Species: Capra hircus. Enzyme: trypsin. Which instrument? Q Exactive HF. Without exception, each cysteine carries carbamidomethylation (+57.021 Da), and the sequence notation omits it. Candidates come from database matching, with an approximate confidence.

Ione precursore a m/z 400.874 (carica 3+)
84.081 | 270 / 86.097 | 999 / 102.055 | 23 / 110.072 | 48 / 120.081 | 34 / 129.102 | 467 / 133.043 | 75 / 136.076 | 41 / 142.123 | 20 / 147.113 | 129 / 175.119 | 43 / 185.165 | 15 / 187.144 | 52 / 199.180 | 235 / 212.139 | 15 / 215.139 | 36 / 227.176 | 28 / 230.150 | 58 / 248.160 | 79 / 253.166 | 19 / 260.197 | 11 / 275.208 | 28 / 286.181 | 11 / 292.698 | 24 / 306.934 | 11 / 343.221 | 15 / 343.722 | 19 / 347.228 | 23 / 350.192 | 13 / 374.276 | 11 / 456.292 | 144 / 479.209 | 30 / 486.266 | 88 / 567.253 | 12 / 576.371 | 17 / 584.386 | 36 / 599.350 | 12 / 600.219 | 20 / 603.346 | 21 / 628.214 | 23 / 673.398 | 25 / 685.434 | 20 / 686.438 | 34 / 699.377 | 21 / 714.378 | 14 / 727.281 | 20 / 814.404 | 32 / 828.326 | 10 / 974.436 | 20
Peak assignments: {"147.113": "y1 +K", "248.160": "y2 +T", "347.228": "y3 +V", "699.377": "y6 +NTH", "350.192": "y6++", "814.404": "y7 +D", "974.436": "y8 +C", "227.176": "b2 +LI", "129.102": "y1-H2O", "230.150": "y2-H2O", "479.209": "y8-NH3++", "199.180": "a2", "84.081": "immonium K-NH3", "86.097": "immonium L/I", "110.072": "immonium H", "133.043": "immonium C(cam)"}
Interpretation: LICDNTHVTK, very high, 99%
Formula: C50H85N15O17S
Calculated mass: 1199.5969 Da
Share of listed intensity explained: 73%
Cleavages seen: 6 of 9
Order taken from the database: N5-H7
Likely co-fragmented peptide: LRSEIDNVKK/3 at m/z 401.24, with y2 275.208, y3 374.276, b4 486.266, b5 599.350, y5 603.346, b6 714.378